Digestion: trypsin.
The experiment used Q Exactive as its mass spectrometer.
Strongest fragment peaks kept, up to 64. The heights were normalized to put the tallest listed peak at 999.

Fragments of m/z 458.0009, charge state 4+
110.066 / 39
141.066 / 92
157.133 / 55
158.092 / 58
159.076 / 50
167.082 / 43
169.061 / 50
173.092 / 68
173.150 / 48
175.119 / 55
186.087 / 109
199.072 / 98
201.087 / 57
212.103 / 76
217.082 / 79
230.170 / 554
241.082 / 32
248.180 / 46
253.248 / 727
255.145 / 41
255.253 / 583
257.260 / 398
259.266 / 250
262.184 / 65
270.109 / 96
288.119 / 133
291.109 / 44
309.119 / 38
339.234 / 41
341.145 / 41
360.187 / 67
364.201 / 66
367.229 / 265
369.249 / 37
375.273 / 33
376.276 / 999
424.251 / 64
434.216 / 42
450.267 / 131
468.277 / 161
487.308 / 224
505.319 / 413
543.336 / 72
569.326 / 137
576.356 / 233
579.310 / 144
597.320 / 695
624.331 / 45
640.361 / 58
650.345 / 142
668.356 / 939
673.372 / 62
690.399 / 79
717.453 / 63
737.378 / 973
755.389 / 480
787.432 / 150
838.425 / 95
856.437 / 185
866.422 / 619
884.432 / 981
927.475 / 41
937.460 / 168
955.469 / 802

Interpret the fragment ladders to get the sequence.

Given a precursor m/z of 458.0009 and a charge of 4+, the neutral mass equals 1827.974 Da.

Reading from the C-terminal end, the y series starts at water plus a proton (19.018):
y1 376.276: +357.258 = K(+229.16)
y2 505.319: +129.043 = E
y3 576.356: +71.037 = A
y4 690.399: +114.043 = N
Last y ion to whole peptide (MH+): 1138.58 = an unresolved gap

b series, N-terminal end first, starting from the mass of a proton (1.007):
b1 367.229: +366.222 = H with the terminal +229.16
b2 468.277: +101.048 = T
b3 597.320: +129.043 = E
b4 668.356: +71.036 = A
b5 755.389: +87.033 = S
b6 884.432: +129.043 = E
b7 955.469: +71.037 = A

b 955.469 plus y 690.399 differs from the neutral mass plus two protons by 184.12 = maybe A + L/I; order not shown

Sequence with mass gaps: [+229.1629]-HTEASEA[gap 184.12]NAEK[+229.1629].

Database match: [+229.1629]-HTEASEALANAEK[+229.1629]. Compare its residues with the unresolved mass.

184.12 = LA (calculated 184.121)
Whole peptide: calculated 1827.973 Da, measured 1827.974.

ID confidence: near certain
Fragment matches:
141.066,int. AS-H2O
158.092,int. AN-CO
159.076,int. AS
173.092,int. EA-CO
186.087,int. AN
199.072,int. SE-H2O
201.087,int. EA
217.082,int. SE
230.170,tag ion
270.109,int. EAS-H2O
288.119,int. EAS
339.234,a1
367.229,b1
376.276,y1
450.267,b2-H2O
468.277,b2
487.308,y2-H2O
505.319,y2
569.326,a3
576.356,y3
579.310,b3-H2O
597.320,b3
640.361,a4
650.345,b4-H2O
668.356,b4
673.372,y4-NH3
690.399,y4
737.378,b5-H2O
755.389,b5
856.437,a6
866.422,b6-H2O
884.432,b6
927.475,a7
937.460,b7-H2O
955.469,b7